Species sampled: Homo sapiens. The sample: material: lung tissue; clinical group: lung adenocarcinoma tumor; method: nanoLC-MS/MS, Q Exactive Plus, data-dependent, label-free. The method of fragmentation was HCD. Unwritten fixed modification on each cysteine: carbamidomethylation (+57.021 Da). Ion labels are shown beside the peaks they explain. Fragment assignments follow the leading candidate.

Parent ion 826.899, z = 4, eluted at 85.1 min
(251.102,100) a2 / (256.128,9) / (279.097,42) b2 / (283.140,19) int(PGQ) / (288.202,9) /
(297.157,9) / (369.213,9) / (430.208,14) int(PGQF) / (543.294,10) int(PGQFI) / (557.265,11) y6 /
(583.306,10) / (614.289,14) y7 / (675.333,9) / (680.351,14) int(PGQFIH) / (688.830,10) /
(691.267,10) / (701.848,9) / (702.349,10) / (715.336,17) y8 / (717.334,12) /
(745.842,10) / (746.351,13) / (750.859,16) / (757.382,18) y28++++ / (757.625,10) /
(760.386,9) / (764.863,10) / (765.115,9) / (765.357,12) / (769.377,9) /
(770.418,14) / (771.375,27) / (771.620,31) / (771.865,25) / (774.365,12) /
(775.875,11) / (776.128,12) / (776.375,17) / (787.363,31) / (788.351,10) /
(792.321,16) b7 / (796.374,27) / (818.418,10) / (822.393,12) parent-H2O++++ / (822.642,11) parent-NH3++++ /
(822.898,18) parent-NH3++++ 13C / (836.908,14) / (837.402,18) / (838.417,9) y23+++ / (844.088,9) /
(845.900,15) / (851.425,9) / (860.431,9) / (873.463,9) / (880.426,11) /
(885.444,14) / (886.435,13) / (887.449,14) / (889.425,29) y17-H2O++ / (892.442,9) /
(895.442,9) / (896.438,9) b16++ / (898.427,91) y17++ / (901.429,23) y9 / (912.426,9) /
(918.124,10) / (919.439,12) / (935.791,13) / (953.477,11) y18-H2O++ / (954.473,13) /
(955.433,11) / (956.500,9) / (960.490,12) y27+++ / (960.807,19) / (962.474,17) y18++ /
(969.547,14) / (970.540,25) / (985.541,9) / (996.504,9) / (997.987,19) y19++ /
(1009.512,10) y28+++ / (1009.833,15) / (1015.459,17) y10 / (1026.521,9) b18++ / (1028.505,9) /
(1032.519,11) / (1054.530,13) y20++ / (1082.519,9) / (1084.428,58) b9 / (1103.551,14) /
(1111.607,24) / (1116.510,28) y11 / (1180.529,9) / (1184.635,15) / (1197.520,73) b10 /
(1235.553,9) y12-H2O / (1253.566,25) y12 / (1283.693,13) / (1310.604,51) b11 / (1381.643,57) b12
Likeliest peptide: DYFGAHTYELLAKPGQFIHTNWTGHGGTVS
Est. probability: 99%
Modifications: none
Formula: C152H214N40O44
Calculated monoisotopic mass: 3303.5738 Da
Matched intensity: 51%
Protein's organism: Homo sapiens
Order taken from the database: D1-Y2, G4-T7, Y8-E9, P14-Q16, F17-I18, H25-S30